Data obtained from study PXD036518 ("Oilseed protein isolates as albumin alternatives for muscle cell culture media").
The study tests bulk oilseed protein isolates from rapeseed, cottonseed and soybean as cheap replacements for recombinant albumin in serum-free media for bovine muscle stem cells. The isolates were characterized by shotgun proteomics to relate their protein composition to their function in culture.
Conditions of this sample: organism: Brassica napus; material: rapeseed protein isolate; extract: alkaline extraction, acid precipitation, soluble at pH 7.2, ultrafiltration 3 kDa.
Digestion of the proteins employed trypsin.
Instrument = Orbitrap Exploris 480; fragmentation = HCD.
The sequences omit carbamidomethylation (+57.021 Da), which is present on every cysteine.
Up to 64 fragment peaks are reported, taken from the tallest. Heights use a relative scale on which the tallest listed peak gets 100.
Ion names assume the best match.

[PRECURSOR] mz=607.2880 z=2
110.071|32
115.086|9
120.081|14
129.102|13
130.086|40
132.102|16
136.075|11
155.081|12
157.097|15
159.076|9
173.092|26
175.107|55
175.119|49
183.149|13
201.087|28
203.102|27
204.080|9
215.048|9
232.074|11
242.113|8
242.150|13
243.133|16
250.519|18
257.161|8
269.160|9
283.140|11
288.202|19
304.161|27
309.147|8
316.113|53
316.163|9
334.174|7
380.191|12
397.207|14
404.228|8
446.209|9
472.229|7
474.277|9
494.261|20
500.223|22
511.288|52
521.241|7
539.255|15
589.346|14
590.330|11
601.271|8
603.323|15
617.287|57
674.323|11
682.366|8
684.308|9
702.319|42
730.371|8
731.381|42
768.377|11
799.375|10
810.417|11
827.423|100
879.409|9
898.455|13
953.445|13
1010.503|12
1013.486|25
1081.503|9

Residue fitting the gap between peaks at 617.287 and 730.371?
A gap of 113.084 fits leucine or isoleucine (L/I), residue mass 113.084.

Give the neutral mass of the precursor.
Taking the proton mass 1.00728 off the m/z and then multiplying by 2 gives 1212.561 Da.

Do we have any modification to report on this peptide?
No, none.

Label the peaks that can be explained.
y1 +R 175.119, y2 +E 304.161, y5 +PTD 617.287, y5(2+) 309.147, y6 +L 730.371, y7 +P 827.423, y8 +A 898.455, y9 +D 1013.486, b2 +AE 201.087, b3 +D 316.113, a2 173.092, DAPL internal 397.207

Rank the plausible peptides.
AEDAPLPTDER
Probability correct: 99%
Probably mixed in: TTGAAHYPPGQI/2 at m/z 606.80, with y1 132.102, b2 203.102, y5 511.288, b6 539.255, b7 702.319, b8 799.375, b10 953.445, y10 1010.503, b11 1081.503